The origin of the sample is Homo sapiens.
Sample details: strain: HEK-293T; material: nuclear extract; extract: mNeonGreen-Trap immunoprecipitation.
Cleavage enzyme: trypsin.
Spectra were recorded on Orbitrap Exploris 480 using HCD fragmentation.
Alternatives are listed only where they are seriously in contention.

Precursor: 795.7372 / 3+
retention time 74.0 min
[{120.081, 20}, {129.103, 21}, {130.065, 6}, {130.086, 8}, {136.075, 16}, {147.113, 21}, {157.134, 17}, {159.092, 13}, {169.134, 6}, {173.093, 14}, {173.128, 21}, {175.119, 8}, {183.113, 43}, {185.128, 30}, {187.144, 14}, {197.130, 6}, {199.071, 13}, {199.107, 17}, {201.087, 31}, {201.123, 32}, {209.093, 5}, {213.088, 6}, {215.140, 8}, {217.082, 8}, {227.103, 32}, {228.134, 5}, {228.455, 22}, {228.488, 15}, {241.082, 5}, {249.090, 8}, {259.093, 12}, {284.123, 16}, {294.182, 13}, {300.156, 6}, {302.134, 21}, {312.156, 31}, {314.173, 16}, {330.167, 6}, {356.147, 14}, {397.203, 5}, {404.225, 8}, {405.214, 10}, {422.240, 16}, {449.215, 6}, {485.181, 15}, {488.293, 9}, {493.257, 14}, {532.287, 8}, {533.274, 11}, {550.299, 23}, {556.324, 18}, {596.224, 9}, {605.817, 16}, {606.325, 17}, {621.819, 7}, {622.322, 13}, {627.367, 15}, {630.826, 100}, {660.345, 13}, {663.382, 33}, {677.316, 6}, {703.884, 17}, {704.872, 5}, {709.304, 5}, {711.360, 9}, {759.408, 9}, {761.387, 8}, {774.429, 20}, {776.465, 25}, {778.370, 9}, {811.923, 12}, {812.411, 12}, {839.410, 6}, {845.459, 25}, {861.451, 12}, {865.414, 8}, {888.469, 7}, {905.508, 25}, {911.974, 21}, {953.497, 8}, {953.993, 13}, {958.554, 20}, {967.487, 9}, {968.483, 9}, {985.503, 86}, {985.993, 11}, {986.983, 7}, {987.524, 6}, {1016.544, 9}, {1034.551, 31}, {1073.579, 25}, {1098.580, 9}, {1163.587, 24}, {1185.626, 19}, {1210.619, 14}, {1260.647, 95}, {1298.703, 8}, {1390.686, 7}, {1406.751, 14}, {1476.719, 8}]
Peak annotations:
y1 +K	147.113
y4 +ARN	488.293
y6 +GD	660.345
y7 +V	759.408
y9 +PE	985.503
y9(2+)	493.257
y10 +I	1098.580
y11 +S	1185.626
y12 +L	1298.703
y17(2+)	986.983
b2 +LA	185.128
b3 +E	314.173
y1-H2O	129.103
y1-NH3	130.086
y9-H2O	967.487
y9-NH3	968.483
a2	157.134
Imm-W	159.092
Peptide: LAEVTEEEWLSIPEVGDARNK (prob. 99%)
Mods: none
Molecular formula: C104H165N27O37
Precursor mass error: +1.6 ppm
Bonds covered: 11 of 20
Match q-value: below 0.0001
Neutral mass: 2384.190 Da
Residues the ladder does not order: L1-A2, T5-W9, P13-E14, G16-D17, A18-N20
Likely co-fragmented peptide: LSEPEEELLQQFK (2+), giving b2 201.123, y2 294.182, b3 330.167, y3 422.240, y4 550.299, y5 663.382, y6 776.465, y7 905.508, y8 1034.551, y9 1163.587, y10 1260.647, y12 1476.719